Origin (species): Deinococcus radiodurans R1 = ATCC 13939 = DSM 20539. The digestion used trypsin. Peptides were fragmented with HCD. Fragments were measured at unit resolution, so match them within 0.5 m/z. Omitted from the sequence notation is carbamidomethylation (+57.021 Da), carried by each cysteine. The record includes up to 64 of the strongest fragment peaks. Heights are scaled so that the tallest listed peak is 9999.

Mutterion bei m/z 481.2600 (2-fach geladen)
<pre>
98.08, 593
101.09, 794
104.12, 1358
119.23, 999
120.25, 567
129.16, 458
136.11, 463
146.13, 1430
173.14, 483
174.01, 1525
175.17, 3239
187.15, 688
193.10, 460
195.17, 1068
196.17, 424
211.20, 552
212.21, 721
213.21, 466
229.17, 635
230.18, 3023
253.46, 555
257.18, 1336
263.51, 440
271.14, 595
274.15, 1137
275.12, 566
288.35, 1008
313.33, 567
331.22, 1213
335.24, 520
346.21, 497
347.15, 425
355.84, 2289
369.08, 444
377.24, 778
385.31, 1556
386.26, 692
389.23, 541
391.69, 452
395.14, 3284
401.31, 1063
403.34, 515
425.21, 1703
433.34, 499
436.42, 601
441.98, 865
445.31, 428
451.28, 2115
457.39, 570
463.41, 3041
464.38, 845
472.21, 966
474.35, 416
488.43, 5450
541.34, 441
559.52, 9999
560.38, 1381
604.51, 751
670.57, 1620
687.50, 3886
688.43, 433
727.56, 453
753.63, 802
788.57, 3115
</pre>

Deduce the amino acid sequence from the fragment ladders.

With m/z 481.2600 and charge 2+, the precursor has a neutral mass of 960.505 Da.

The y ions, taken from the C-terminus, build up from water plus a proton (19.018):
y1 175.17: +156.15 = R
y2 288.35: +113.18 = L/I
y3 401.31: +112.96 = L/I
y4 488.43: +87.12 = S
y5 559.52: +71.09 = A
y6 687.50: +127.98 = K/Q
y7 788.57: +101.07 = T
From the end of the y ladder to the whole peptide (MH+): 172.94 = a stretch of undetermined residues

In the b series, reading runs from the N-terminus and begins at a proton (1.007):
b 174.01: +173.00 = a stretch of undetermined residues
b 403.34: +229.33 = possibly D + N, or K/Q + T
b 474.35: +71.01 = A

So far the sequence reads <173.00>T(K/Q)ASLLR, with masses in place of the unread parts. Any L could be I.

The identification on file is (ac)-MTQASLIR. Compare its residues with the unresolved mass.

(ac)-M accounts for the 173.00 gap (calc. 173.051).
Whole peptide: calculated 960.506 Da, measured 960.505.

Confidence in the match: 99%
Fragment assignments:
* 175.17 = y1
* 288.35 = y2
* 401.31 = y3
* 488.43 = y4
* 559.52 = y5
* 687.50 = y6
* 788.57 = y7
* 395.14 = y7++
* 174.01 = b1
* 403.34 = b3
* 474.35 = b4
* 541.34 = y5-H2O
* 670.57 = y6-NH3
* 257.18 = b2-H2O
* 385.31 = b3-H2O
* 146.13 = a1
* 472.21 = parent-H2O++
* 104.12 = imm. M
* 560.38 = y5 isotope
* 688.43 = y6 isotope